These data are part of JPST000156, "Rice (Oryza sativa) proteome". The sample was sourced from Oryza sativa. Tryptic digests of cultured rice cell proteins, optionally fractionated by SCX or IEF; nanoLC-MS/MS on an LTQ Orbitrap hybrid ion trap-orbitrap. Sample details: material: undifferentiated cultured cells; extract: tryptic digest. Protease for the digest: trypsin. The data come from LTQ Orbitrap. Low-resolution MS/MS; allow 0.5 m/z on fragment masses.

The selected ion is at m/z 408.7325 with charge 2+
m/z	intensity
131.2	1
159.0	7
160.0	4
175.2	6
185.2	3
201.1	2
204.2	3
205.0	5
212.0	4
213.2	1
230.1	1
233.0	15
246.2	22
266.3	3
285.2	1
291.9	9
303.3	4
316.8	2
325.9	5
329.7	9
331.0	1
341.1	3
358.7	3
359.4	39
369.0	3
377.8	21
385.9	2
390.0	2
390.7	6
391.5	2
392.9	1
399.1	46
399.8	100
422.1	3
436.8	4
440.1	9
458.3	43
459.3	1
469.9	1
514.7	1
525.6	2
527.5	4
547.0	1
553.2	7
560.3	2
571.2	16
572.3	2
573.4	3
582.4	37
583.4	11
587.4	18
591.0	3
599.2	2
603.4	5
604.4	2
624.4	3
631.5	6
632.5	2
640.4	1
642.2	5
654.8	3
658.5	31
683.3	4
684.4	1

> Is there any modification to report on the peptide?
The answer is no.

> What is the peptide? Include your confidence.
{"GTAEVLAR": 0.99}

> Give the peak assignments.
m/z 175.2: y1
m/z 246.2: y2
m/z 329.7: y6^2
m/z 359.4: y3
m/z 399.8: parent-H2O^2
m/z 440.1: b5-H2O
m/z 458.3: y4 or b5
m/z 571.2: b6
m/z 572.3: b6+i
m/z 587.4: y5
m/z 624.4: b7-H2O
m/z 658.5: y6

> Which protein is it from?
PWWP domain-containing protein (OsJ_18835, B9FJJ1), residues 869 to 876 (not unique: other genes encoding it, 1).

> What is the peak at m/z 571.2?
The annotation at m/z 571.2 is b6, which stands for the first 6 residues (GTAEVL), charge 1+.

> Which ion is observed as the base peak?
Peak at m/z 399.8, assigned parent-H2O^2: the whole peptide after loss of water.

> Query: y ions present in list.
y1, y2, y3, y5 and y6.